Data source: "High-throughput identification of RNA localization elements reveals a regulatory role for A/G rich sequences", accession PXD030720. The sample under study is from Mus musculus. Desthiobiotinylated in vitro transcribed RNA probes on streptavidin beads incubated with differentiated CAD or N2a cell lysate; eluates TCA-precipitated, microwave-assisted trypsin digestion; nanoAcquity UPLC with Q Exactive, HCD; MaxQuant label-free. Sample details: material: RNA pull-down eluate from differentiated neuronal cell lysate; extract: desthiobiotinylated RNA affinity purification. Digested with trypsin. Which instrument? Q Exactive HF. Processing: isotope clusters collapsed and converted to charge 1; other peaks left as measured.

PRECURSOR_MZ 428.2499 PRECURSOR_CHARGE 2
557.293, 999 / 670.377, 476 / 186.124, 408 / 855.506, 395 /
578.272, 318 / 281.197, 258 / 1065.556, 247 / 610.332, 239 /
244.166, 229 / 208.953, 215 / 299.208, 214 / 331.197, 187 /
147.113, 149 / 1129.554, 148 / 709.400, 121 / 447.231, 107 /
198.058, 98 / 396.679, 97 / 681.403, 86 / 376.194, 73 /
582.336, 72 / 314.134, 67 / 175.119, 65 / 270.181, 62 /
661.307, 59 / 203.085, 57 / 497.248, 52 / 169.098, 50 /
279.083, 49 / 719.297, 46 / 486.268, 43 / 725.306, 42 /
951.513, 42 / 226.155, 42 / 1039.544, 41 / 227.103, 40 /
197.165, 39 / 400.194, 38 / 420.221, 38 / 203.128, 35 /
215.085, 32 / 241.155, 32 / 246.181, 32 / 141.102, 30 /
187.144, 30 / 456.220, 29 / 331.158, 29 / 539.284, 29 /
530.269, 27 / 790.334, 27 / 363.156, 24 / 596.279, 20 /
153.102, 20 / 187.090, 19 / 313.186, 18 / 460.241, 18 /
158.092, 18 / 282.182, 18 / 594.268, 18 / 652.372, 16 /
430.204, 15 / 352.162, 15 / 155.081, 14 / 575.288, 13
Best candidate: GKLPESPK
Est. probability: 99%
Could also be: n/a
Molecular formula: C38H66N10O12
Theoretical neutral mass: 854.4862 Da
Matched intensity: 49%
Cleavages seen: 6 of 7
From protein: Nucleolar transcription factor 1 (Ubtf, P25976)
Residues: 479-486
Protein's organism: Mus musculus
Measured neutral mass: 854.485 Da
Order not fixed by the main ion series: G1-K2
Peak annotations: y1 at 147.113 | b2-NH3 at 169.098 | b2 at 186.124 | y2-H2O at 226.155 | internal PE at 227.103 | y2 at 244.166 | b3-H2O at 281.197 | b3-NH3 at 282.182 | b3 at 299.208 | y3-H2O at 313.186 | internal PES at 314.134 | y3 at 331.197 | y4 at 460.241 | y5-H2O at 539.284 | y5 at 557.293 | y6-H2O at 652.372 | y6 at 670.377